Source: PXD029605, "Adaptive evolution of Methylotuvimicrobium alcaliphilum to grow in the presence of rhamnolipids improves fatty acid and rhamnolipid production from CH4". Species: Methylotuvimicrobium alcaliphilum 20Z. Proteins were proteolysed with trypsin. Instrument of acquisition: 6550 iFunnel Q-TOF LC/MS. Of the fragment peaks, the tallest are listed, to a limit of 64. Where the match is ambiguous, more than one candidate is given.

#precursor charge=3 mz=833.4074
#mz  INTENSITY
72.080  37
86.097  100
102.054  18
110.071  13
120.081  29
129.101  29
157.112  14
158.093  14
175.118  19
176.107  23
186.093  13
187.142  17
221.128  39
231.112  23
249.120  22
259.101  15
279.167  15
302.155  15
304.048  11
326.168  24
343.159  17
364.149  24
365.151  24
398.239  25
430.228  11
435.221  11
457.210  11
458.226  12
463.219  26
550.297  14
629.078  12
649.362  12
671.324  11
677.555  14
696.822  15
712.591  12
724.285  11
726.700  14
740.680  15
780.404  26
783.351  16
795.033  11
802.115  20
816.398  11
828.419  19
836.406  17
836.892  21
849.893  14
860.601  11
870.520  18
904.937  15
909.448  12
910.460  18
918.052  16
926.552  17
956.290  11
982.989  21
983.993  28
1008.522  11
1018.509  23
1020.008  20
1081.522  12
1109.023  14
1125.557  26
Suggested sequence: FTDVAGVEEAKEDVVEMVDFLR [99%]
PTMs: none; Molecular formula: C110H172N26O38S; Theoretical neutral mass: 2497.2047 Da; Precursor mass error: -1.7 ppm; Share of listed intensity explained: 46%; Cleavages seen: 11 of 21; Taxon: Methylotuvimicrobium alcaliphilum; Order not fixed by the main ion series: F1-T2, G6-V7, E8-V14, D19-L21
Peak labels: 175.12 = y1, 550.30 = y4, 649.36 = y5, 780.40 = y6, 909.45 = y7, 1008.52 = y8, 904.94 = y15^2, 982.99 = y17^2, 1018.51 = y18^2, 1125.56 = y20^2, 249.12 = b2, 364.15 = b3, 463.22 = b4, 158.09 = y1-17, 231.11 = b2-18, 221.13 = a2, 435.22 = a4, 343.16 = int(DVAG), 458.23 = int(EEAK), 72.08 = immonium V, 86.10 = immonium L/I, 102.05 = immonium E, 120.08 = immonium F